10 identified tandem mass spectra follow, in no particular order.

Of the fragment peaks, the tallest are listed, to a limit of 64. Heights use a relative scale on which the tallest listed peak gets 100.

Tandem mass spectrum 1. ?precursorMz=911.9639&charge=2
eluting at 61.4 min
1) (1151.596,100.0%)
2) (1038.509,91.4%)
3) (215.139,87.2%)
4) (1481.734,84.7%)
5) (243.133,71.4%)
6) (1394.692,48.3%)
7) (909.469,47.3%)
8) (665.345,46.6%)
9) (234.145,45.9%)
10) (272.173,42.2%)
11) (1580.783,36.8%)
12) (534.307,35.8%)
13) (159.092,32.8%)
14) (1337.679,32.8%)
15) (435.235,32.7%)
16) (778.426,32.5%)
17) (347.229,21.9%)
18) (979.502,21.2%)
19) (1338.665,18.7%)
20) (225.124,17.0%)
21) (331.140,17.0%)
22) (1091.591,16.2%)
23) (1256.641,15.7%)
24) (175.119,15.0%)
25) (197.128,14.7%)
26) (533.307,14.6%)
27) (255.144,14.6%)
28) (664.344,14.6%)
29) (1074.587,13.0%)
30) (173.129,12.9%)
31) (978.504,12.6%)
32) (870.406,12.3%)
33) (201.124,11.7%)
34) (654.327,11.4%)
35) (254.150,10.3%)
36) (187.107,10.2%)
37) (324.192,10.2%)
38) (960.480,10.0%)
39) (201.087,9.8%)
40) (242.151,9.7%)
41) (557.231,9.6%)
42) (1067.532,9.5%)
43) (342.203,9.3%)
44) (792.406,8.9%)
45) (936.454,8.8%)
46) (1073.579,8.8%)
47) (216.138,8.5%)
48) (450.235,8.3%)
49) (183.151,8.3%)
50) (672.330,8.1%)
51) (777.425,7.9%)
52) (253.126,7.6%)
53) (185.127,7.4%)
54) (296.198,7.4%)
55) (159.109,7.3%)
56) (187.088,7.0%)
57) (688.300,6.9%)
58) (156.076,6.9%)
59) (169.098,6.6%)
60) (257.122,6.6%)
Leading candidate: EIVSGWLEMLMVYPR (secure, 99%)
Stretches of unproven order: E1-I2
Interpreted peaks:
| m/z | ion |
|---|---|
| 175.119 | y1 |
| 272.173 | y2 |
| 435.235 | y3 |
| 534.307 | y4 |
| 665.345 | y5 |
| 778.426 | y6 |
| 909.469 | y7 |
| 1038.509 | y8 |
| 1151.596 | y9 |
| 1337.679 | y10 |
| 1394.692 | y11 |
| 1481.734 | y12 |
| 1580.783 | y13 |
| 243.133 | b2 |
| 342.203 | b3 |
| 672.330 | b6 |
| 255.144 | y2-NH3 |
| 225.124 | b2-H2O |
| 324.192 | b3-H2O |
| 654.327 | b6-H2O |
| 215.139 | a2 |
| 169.098 | internal VS-H2O |
| 187.107 | internal VS |
| 331.140 | internal SGW |
| 159.092 | W immonium |

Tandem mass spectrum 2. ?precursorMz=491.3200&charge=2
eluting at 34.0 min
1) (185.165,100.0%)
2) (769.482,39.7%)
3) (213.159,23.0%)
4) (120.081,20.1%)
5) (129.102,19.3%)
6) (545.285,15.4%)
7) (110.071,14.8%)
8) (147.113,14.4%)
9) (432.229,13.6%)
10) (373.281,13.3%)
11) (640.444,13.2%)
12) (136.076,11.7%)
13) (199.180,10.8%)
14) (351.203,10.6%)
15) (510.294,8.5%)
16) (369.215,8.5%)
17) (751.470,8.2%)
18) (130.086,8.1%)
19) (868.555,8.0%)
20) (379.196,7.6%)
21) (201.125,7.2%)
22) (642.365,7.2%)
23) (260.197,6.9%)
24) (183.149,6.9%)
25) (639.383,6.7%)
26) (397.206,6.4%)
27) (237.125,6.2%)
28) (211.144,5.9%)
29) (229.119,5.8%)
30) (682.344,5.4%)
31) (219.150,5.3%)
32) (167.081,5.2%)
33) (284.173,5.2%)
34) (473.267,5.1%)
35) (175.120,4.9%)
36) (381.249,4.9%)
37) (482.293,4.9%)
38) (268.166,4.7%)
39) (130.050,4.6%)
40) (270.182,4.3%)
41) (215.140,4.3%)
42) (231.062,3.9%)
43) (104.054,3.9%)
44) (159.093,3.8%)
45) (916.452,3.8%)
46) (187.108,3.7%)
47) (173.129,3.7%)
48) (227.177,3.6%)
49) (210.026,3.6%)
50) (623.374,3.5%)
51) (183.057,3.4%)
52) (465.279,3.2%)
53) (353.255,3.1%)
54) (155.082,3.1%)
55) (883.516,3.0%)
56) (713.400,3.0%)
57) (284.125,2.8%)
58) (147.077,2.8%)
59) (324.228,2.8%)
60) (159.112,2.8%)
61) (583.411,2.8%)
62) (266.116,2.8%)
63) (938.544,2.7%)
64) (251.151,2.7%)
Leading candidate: LLPGDIILK (probable, 90%)
Stretches of unproven order: D5-I6
Interpreted peaks:
| m/z | ion |
|---|---|
| 147.113 | y1 |
| 260.197 | y2 |
| 373.281 | y3 |
| 868.555 | y8 |
| 227.177 | b2 |
| 324.228 | b3 |
| 381.249 | b4 |
| 129.102 | y1-H2O |
| 130.086 | y1-NH3 |
| 199.180 | a2 |
| 353.255 | a4 |

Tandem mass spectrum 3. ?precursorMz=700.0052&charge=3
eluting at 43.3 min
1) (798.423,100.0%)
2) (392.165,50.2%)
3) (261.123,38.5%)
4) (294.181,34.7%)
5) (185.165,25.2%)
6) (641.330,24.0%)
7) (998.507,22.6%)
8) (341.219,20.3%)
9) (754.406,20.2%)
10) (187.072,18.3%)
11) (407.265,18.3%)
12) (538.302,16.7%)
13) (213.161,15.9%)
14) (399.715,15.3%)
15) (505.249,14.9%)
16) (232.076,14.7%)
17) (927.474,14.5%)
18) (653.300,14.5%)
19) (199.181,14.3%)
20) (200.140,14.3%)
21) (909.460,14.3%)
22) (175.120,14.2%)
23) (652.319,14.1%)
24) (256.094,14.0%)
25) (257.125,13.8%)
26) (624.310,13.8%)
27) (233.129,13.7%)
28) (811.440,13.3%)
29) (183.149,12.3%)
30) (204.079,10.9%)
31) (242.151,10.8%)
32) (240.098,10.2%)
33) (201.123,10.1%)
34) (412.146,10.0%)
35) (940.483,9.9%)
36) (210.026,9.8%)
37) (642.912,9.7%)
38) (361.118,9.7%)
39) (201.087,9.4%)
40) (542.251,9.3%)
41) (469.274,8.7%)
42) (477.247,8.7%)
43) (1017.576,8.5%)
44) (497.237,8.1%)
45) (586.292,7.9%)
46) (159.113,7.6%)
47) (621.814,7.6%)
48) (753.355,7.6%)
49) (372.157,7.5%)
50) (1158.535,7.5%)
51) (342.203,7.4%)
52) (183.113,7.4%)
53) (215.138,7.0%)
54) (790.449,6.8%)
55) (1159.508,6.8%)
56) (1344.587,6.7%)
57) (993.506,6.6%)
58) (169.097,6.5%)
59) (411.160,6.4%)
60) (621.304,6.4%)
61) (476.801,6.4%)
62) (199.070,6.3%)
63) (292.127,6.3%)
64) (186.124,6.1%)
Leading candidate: VLQQGDIGEC(cam)AEPYMIFK (secure, 99%)
Stretches of unproven order: V1-L2, G5-D6, P13-Y14, F17-K18
Interpreted peaks:
| m/z | ion |
|---|---|
| 294.181 | y2 |
| 407.265 | y3 |
| 538.302 | y4 |
| 798.423 | y6 |
| 399.715 | y6^2+ |
| 927.474 | y7 |
| 998.507 | y8 |
| 1158.535 | y9 |
| 1344.587 | y11 |
| 213.161 | b2 |
| 341.219 | b3 |
| 469.274 | b4 |
| 641.330 | b6 |
| 754.406 | b7 |
| 811.440 | b8 |
| 940.483 | b9 |
| 909.460 | y7-H2O |
| 624.310 | b6-NH3 |
| 185.165 | a2 |
| 187.072 | internal GE |
| 201.087 | internal AE |
| 204.079 | internal C(cam)A-CO |
| 232.076 | internal C(cam)A |
| 233.129 | internal PY-CO |
| 242.151 | internal LQ |
| 257.125 | internal QQ |
| 261.123 | internal PY |
| 361.118 | internal EC(cam)A |
| 392.165 | internal PYM |
| 505.249 | internal PYMI |
| 652.319 | internal PYMIF |

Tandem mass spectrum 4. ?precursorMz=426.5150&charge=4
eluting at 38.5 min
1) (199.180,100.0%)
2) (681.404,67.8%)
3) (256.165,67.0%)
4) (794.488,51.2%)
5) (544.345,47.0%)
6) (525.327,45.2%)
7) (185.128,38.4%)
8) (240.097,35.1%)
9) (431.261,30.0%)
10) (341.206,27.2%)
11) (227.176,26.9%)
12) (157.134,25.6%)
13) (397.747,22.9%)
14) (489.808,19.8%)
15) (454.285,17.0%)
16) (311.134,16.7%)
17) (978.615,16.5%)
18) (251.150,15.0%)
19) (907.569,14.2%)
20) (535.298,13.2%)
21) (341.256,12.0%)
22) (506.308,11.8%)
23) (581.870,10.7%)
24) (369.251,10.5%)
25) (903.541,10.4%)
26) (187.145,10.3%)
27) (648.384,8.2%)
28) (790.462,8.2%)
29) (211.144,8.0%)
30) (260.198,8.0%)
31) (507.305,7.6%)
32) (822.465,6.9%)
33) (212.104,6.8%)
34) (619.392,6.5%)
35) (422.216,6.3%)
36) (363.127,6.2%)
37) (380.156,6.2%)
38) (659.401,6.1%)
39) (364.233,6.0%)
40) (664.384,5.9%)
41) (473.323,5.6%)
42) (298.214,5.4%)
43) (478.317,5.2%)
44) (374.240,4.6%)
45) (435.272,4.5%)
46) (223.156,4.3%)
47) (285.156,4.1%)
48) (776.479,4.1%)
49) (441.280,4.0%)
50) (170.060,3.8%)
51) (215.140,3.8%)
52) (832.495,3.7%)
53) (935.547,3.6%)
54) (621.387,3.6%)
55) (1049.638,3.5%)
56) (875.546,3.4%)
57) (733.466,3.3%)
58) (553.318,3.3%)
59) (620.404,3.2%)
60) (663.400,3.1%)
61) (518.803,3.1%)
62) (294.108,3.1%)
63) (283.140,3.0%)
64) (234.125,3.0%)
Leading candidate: VKNVLITLYWLGRK (probable, 90%)
Stretches of unproven order: V1-V4, L11-K14
Interpreted peaks:
| m/z | ion |
|---|---|
| 473.323 | y4 |
| 659.401 | y5 |
| 822.465 | y6 |
| 935.547 | y7 |
| 518.803 | y8^2+ |
| 441.280 | b4 |
| 211.144 | b2-NH3 |
| 663.400 | b11-H2O^2+ |

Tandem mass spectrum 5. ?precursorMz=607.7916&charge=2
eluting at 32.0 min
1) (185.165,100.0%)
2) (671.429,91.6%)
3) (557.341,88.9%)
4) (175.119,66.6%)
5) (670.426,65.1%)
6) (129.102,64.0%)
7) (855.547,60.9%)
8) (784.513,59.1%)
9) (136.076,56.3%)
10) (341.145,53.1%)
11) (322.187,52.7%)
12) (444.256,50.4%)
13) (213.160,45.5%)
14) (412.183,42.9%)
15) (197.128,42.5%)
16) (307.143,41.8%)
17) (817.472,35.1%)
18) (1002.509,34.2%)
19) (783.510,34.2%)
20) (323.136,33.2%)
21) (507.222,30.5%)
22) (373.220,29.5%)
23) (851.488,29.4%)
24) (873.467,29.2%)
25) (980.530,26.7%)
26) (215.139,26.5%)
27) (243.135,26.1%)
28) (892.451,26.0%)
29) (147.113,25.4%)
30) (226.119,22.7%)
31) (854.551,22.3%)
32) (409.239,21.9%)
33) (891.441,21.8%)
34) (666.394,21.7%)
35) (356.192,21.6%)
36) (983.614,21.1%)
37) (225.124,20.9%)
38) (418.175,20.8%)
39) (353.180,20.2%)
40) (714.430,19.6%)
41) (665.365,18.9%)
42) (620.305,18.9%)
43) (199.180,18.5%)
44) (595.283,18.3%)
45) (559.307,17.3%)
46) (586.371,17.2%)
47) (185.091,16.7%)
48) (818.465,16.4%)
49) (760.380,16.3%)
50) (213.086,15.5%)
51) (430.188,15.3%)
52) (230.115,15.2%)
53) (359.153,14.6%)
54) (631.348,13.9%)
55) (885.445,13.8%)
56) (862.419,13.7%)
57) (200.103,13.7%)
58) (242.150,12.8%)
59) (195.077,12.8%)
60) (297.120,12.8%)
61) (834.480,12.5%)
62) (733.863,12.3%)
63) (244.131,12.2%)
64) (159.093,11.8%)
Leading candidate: (pyro)-QLQNQLAEC(cam)K (probable, 90%)
Stretches of unproven order: Q1-L2, N4-Q5, A7-E8
Interpreted peaks:
| m/z | ion |
|---|---|
| 147.113 | y1 |
| 307.143 | y2 |
| 507.222 | y4 |
| 620.305 | y5 |
| 862.419 | y7 |
| 225.124 | b2 |
| 353.180 | b3 |
| 595.283 | b5 |
| 129.102 | y1-H2O |
| 418.175 | y3-H2O |
| 197.128 | a2 |

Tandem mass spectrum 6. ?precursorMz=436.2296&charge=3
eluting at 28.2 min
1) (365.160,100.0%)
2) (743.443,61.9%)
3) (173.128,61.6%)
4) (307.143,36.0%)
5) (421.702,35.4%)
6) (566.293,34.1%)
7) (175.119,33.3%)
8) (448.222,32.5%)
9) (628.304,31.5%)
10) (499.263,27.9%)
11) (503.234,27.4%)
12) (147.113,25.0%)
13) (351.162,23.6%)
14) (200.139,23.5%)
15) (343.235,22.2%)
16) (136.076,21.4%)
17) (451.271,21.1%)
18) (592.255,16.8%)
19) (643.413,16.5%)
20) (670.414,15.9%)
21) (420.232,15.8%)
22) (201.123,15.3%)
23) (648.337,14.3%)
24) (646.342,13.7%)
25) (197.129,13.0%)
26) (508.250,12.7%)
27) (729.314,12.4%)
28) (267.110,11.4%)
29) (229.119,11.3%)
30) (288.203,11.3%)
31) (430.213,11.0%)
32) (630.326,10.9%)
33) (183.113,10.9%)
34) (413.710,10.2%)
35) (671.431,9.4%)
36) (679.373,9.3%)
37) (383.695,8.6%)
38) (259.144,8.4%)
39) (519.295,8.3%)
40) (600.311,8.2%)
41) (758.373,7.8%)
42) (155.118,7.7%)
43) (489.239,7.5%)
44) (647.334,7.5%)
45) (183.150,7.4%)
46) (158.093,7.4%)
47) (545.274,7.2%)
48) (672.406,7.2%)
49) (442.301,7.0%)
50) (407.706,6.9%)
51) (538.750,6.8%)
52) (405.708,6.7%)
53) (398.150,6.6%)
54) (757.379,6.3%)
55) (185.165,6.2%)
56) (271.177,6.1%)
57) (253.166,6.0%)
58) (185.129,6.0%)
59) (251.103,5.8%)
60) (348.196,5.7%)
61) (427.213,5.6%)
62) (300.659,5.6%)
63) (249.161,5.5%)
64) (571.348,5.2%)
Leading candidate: IRNDELDYLR (secure, 99%)
Stretches of unproven order: I1-D4
Interpreted peaks:
| m/z | ion |
|---|---|
| 175.119 | y1 |
| 288.203 | y2 |
| 451.271 | y3 |
| 566.293 | y4 |
| 679.373 | y5 |
| 499.263 | b4 |
| 628.304 | b5 |
| 158.093 | y1-NH3 |
| 271.177 | y2-NH3 |
| 253.166 | b2-NH3 |
| 600.311 | a5 |
| 136.076 | Y immonium |

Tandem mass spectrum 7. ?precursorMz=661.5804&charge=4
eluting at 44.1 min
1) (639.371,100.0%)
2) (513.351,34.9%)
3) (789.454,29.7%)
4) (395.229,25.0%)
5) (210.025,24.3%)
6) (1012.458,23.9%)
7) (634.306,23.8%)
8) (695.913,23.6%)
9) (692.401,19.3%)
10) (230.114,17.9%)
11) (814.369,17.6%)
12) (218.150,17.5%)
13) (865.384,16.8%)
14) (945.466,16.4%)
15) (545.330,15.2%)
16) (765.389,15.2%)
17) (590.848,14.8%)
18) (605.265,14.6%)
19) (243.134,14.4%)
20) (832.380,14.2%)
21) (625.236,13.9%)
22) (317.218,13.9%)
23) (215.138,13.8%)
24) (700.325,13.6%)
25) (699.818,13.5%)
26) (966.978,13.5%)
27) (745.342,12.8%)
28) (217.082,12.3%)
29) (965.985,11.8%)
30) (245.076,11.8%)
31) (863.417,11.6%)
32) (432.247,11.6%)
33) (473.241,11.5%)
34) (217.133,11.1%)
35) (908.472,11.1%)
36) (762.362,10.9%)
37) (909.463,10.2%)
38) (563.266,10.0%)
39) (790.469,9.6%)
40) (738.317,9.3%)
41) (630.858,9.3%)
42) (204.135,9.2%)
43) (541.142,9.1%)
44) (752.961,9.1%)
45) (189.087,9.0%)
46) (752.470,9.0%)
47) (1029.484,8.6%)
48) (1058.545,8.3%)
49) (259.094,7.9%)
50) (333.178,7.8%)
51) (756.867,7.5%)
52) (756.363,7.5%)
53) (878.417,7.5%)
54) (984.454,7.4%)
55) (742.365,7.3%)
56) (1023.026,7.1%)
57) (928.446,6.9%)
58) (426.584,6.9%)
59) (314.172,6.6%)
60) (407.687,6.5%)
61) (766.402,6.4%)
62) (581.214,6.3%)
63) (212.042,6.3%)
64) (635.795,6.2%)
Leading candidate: GFRDEPYFKEELVDEPFLDLGK (secure, 99%)
Stretches of unproven order: G1-E5, P6-Y7, K9-E11, V13-D14, G21-K22
Interpreted peaks:
| m/z | ion |
|---|---|
| 204.135 | y2 |
| 317.218 | y3 |
| 432.247 | y4 |
| 545.330 | y5 |
| 692.401 | y6 |
| 789.454 | y7 |
| 395.229 | y7^2+ |
| 605.265 | b5 |
| 865.384 | b7 |
| 1012.458 | b8 |
| 699.818 | b11^2+ |
| 756.363 | b12^2+ |
| 863.417 | b14^2+ |
| 700.325 | b17^3+ |
| 984.454 | a8 |
| 473.241 | internal PFLD |
| 756.867 | b12^2+ iso1 |

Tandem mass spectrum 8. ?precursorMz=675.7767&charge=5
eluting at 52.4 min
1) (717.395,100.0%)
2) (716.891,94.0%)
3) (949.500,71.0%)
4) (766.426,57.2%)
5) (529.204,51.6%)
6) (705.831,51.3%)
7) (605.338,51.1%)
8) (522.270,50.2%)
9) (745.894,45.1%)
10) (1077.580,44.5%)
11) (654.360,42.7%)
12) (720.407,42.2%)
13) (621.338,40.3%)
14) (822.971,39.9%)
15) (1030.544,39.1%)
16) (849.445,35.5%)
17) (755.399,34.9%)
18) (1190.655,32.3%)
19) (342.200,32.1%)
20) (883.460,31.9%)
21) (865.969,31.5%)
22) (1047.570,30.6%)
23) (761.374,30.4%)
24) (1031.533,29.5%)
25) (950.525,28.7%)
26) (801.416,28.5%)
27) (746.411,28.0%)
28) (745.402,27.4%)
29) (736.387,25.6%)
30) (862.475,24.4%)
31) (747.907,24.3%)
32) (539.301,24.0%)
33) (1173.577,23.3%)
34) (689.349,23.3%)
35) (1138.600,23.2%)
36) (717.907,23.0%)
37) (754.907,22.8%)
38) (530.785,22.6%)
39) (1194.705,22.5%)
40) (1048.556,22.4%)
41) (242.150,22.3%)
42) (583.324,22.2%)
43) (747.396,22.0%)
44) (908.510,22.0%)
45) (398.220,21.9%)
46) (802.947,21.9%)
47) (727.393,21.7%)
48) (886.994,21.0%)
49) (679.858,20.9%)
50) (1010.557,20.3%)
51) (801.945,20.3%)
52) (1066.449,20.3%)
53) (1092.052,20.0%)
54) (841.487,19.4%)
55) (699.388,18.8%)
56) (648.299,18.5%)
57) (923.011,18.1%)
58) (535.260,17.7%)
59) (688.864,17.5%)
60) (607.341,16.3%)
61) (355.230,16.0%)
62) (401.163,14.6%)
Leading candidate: RPETVATQFKMSLLQLVEILQSKEPAYVR (secure, 99%)
Stretches of unproven order: R1-V5, K10-S12, E18-I19, K23-E24, P25-R29
Interpreted peaks:
| m/z | ion |
|---|---|
| 605.338 | y5 |
| 862.475 | y7 |
| 949.500 | y8 |
| 1077.580 | y9 |
| 1190.655 | y10 |
| 716.891 | y12^2+ |
| 766.426 | y13^2+ |
| 822.971 | y14^2+ |
| 886.994 | y15^2+ |
| 583.324 | b5 |
| 654.360 | b6 |
| 755.399 | b7 |
| 883.460 | b8 |
| 1030.544 | b9 |
| 688.864 | b12^2+ |
| 745.402 | b13^2+ |
| 801.945 | b14^2+ |
| 865.969 | b15^2+ |
| 679.858 | b12-H2O^2+ |
| 736.387 | b13-H2O^2+ |
| 342.200 | internal LVE |
| 717.395 | y12^2+ iso1 |

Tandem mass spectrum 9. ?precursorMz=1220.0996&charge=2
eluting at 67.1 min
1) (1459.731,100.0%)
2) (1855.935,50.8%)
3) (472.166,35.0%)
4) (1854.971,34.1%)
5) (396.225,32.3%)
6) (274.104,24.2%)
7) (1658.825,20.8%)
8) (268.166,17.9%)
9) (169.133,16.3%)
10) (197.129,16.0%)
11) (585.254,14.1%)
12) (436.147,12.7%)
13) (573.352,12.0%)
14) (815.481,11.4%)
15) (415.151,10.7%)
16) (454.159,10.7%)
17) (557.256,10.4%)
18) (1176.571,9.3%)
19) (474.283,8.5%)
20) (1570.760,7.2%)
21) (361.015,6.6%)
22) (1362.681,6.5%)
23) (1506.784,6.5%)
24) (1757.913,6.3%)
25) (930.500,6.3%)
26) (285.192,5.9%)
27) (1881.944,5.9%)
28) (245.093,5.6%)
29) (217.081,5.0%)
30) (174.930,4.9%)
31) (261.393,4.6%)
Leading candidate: (pyro)-QSSEGIPVAQPSVMDDIEVWLR (secure, 99%)
Stretches of unproven order: Q1-E4, A9-Q10, S12-V13, M14-D15, I17-E18, W20-R22
Interpreted peaks:
| m/z | ion |
|---|---|
| 474.283 | y3 |
| 573.352 | y4 |
| 815.481 | y6 |
| 930.500 | y7 |
| 1176.571 | y9 |
| 1362.681 | y11 |
| 1459.731 | y12 |
| 1658.825 | y14 |
| 1757.913 | y15 |
| 1854.971 | y16 |
| 415.151 | b4 |
| 472.166 | b5 |
| 585.254 | b6 |
| 1570.760 | y13-NH3 |
| 454.159 | b5-H2O |
| 557.256 | a6 |
| 169.133 | internal PV-CO |
| 197.129 | internal PV |
| 217.081 | internal SE |
| 268.166 | internal GIP |
| 274.104 | internal SEG |
| 396.225 | internal PVAQ |

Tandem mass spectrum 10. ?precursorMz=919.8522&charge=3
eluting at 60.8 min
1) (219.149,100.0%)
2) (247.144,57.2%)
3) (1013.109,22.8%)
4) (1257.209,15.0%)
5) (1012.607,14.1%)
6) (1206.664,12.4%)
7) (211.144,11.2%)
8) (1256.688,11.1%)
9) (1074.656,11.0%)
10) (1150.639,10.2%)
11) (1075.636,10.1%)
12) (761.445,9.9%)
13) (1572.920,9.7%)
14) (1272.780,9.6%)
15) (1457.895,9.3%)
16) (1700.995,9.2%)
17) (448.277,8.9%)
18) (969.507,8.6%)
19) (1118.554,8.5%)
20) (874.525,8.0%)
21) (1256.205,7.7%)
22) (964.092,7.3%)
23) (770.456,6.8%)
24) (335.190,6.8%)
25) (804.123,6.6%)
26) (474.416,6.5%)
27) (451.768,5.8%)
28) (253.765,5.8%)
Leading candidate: FVVDGDTPLIENGKVVSIIAELLSTK (probable, 90%)
Stretches of unproven order: F1-V2, D4-T7, E11-N12, G13-K14, S17-I18, A20-L22, S24-K26
Interpreted peaks:
| m/z | ion |
|---|---|
| 335.190 | y3 |
| 448.277 | y4 |
| 761.445 | y7 |
| 874.525 | y8 |
| 1074.656 | y10 |
| 1272.780 | y12 |
| 1457.895 | y14 |
| 1700.995 | y16 |
| 964.092 | y18^2+ |
| 1012.607 | y19^2+ |
| 1206.664 | y23^2+ |
| 1256.205 | y24^2+ |
| 247.144 | b2 |
| 219.149 | a2 |
| 211.144 | internal PL |
| 1013.109 | y19^2+ iso1 |

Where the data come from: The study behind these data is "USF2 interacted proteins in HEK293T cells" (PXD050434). Species: Homo sapiens. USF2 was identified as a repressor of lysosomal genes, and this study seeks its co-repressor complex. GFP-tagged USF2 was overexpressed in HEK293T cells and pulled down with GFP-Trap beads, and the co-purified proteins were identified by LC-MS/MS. Sample conditions: strain: HEK293T; material: cells; genotype: overexpression of GFP-USF2; treatment: GFP-Trap pull-down (bait GFP-USF2); extract: GFP-Trap eluate. Proteolytic enzyme: trypsin. Setup: Orbitrap Exploris 240, HCD.